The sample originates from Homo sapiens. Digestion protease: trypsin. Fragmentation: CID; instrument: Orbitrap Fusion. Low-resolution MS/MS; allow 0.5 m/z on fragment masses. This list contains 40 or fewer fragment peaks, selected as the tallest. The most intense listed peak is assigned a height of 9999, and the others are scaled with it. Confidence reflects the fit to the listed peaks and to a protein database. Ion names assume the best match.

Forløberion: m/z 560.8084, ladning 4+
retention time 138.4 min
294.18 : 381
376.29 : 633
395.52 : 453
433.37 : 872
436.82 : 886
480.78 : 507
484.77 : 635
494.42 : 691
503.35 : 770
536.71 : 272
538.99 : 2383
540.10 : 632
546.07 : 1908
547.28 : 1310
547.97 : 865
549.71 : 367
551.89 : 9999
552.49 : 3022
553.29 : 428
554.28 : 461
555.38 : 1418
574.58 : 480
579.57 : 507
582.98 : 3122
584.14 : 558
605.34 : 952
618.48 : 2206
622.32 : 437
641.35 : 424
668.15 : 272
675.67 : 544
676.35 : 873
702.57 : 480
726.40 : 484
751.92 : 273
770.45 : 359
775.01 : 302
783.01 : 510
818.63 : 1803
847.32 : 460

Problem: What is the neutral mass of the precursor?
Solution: Computed: 2239.204 Da. Method: (m/z − 1.00728) × 4.

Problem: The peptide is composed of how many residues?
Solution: The peptide is 17 residues long.

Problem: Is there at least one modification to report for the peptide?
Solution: Yes. To report: a TMT 6/10/11-plex tag on the N-terminus and a TMT 6/10/11-plex tag on K17.

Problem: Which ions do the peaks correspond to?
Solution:
376.29 → y1
433.37 → y2
480.78 → y7(2+)
538.99 → b8(2+)
554.28 → y8(2+)
555.38 → b3
582.98 → y9(2+)
605.34 → y4
618.48 → y10(2+)
676.35 → y5
702.57 → b4
726.40 → y12(2+)
783.01 → b12(2+)
818.63 → b13(2+)

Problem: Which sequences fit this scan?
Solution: (tmt)-LLVFSTDAGFHFAGDGK(tmt) (0.99)

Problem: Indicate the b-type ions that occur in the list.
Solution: b3, b4, b8, b12 and b13.

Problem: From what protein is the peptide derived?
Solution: Integrin beta-1 (ITGB1, P05556), residues 273 to 289.